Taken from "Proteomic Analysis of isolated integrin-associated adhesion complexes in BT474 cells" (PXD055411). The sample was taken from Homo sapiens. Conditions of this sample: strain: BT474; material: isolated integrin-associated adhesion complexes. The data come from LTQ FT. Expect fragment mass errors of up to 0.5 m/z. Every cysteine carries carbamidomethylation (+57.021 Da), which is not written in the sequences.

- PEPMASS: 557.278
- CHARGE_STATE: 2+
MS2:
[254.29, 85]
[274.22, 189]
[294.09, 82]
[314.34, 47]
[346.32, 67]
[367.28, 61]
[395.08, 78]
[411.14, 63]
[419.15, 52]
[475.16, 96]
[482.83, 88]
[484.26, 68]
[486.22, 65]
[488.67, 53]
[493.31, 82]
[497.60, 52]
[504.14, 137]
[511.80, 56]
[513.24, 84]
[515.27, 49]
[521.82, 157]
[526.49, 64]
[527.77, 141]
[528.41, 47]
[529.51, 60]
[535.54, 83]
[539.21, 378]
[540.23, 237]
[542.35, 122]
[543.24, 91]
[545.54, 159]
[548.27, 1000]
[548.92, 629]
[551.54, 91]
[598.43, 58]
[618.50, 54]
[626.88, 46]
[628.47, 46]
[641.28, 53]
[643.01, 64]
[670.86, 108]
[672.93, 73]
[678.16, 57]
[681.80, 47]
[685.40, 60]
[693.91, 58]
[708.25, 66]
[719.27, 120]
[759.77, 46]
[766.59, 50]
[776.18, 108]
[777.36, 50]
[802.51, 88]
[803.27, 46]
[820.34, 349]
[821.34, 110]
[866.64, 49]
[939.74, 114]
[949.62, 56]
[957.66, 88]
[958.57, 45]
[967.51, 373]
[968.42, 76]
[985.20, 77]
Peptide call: RPGCTFTFK [0.99]
Formula: C50H76N14O13S
Cleavages seen: 6 of 8
Protein: Zinc finger protein castor homolog 1 (CASZ1, Q86V15)
Protein positions: 614-622
Protein's organism: Homo sapiens
Neutral mass: 1112.541 Da
Residues whose order the peaks leave open: G3-T5
Assigned peaks: 395.08 is y(3) +TFK; 542.35 is y(4) +F; 957.66 is y(8); 254.29 is b(2) +RP; 719.27 is b(6); 820.34 is b(7) +T; 967.51 is b(8) +F; 802.51 is b(7)-H2O; 949.62 is b(8)-H2O; 294.09 is y(2) or b(3)-NH3; 548.27 is prec-H2O(2+); 821.34 is b(7) 13C; 958.57 is y(8) 13C; 968.42 is b(8) 13C